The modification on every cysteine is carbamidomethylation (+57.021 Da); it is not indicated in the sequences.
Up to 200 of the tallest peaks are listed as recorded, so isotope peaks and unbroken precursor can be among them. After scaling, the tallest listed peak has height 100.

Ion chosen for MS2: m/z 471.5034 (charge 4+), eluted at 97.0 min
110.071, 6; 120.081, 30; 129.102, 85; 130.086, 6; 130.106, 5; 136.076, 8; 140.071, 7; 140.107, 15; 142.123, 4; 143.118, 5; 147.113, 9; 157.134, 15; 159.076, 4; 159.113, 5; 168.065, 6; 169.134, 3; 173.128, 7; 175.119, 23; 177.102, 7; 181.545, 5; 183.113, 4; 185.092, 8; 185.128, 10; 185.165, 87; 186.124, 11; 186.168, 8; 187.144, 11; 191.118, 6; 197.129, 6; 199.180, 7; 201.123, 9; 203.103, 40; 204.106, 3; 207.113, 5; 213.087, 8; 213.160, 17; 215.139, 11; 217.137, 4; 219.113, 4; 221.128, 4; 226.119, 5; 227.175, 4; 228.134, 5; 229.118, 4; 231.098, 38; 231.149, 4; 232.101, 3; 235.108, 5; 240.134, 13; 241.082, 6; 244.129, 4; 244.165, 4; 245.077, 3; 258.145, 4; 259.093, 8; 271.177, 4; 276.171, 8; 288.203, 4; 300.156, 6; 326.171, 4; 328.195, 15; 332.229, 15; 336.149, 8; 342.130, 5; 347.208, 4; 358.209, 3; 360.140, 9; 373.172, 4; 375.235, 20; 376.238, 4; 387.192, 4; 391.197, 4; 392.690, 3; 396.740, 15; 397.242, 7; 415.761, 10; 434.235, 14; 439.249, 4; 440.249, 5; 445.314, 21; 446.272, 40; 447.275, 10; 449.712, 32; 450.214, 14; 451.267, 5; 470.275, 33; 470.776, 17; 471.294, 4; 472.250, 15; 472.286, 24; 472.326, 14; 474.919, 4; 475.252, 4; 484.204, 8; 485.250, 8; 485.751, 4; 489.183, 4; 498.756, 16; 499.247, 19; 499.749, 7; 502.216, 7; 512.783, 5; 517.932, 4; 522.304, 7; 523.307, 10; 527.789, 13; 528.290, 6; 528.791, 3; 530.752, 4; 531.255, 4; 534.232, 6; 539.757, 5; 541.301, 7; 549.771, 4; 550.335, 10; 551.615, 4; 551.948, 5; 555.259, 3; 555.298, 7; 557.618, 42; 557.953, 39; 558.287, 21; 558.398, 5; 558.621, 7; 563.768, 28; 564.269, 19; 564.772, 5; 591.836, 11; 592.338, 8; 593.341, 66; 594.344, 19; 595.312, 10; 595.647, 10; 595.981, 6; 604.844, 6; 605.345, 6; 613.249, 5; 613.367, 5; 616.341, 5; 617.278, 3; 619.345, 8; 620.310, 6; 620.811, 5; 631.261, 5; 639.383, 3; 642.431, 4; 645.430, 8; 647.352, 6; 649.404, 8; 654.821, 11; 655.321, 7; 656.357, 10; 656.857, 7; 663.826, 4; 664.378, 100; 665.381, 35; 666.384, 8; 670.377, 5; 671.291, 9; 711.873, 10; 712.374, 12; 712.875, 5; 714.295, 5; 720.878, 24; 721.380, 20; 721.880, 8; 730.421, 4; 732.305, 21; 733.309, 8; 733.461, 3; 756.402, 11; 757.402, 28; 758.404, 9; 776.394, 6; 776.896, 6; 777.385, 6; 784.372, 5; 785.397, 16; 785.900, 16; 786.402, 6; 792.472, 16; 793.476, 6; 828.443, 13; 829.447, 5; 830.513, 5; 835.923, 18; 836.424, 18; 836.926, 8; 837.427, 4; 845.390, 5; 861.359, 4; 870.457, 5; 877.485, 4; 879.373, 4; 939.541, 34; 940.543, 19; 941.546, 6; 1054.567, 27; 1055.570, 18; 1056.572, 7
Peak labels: {"120.081": "Imm-F", "159.076": "int. AS", "173.128": "int. SL-CO", "175.119": "y1+", "183.113": "int. SL-H2O", "185.165": "a2+", "186.168": "a2+ M+1", "187.144": "int. IT-CO", "191.118": "int. AF-CO", "197.129": "int. IT-H2O", "201.123": "int. SL", "203.103": "int. TE-CO", "204.106": "int. TE-CO M+1", "213.087": "int. TE-H2O", "213.160": "b2+", "215.139": "int. IT", "219.113": "int. AF", "231.098": "int. TE", "232.101": "int. TE M+1", "240.134": "int. EK-H2O", "241.082": "int. EE-H2O", "244.129": "int. KN[Deamidated]", "258.145": "int. EK", "259.093": "int. EE", "271.177": "y2-NH3+", "276.171": "int. FK", "288.203": "y2+", "342.130": "int. TEE-H2O", "347.208": "int. FKA", "358.209": "y3-NH3+", "360.140": "int. TEE", "373.172": "int. EKN[Deamidated]", "375.235": "y3+", "376.238": "y3+ M+1", "391.197": "int. KN[Deamidated]F", "396.740": "y7++", "397.242": "y7++ M+1", "446.272": "y4+", "447.275": "y4+ M+1", "489.183": "int. TEEE", "502.216": "int. EEKN[Deamidated]", "527.789": "y9++", "528.290": "y9++ M+1", "528.791": "y9++ M+2", "557.618": "y14+++", "557.953": "y14+++ M+1", "558.287": "y14+++ M+2", "558.621": "y14+++ M+3", "591.836": "y10++", "592.338": "y10++ M+1", "593.341": "y5+", "594.344": "y5+ M+1", "595.312": "y15+++", "595.647": "y15+++ M+1", "595.981": "y15+++ M+2", "647.352": "y6-NH3+", "656.357": "y11++", "656.857": "y11++ M+1", "664.378": "y6+", "665.381": "y6+ M+1", "666.384": "y6+ M+2", "711.873": "y12-H2O++", "712.374": "y12-H2O++ M+1", "712.875": "y12-H2O++ M+2", "720.878": "y12++", "721.380": "y12++ M+1", "721.880": "y12++ M+2", "776.394": "y13-H2O++", "776.896": "y13-H2O++ M+1", "785.397": "y13++", "785.900": "y13++ M+1", "786.402": "y13++ M+2", "792.472": "y7+", "793.476": "y7+ M+1", "835.923": "y14++", "836.424": "y14++ M+1", "836.926": "y14++ M+2", "837.427": "y14++ M+3", "939.541": "y8+", "940.543": "y8+ M+1", "941.546": "y8+ M+2", "1054.567": "y9+", "1055.570": "y9+ M+1", "1056.572": "y9+ M+2"}
Best candidate: VITEEEKN[Deamidated]FKAFASLR - almost certain
Theoretical neutral mass: 1881.9836 Da
Intensity explained: 55%
Measured neutral mass: 1881.984 Da

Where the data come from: Species in the dataset: Escherichia coli and Homo sapiens. Recorded for this sample: strain: A549; material: cells; treatment: no fixation; dose: 1 mM labeling reagent; time: 30 min labeling; medium: Ham's F-12K with 10% FBS. The peptides come from proteins digested with trypsin. Instrument: Orbitrap Eclipse; fragmentation: HCD.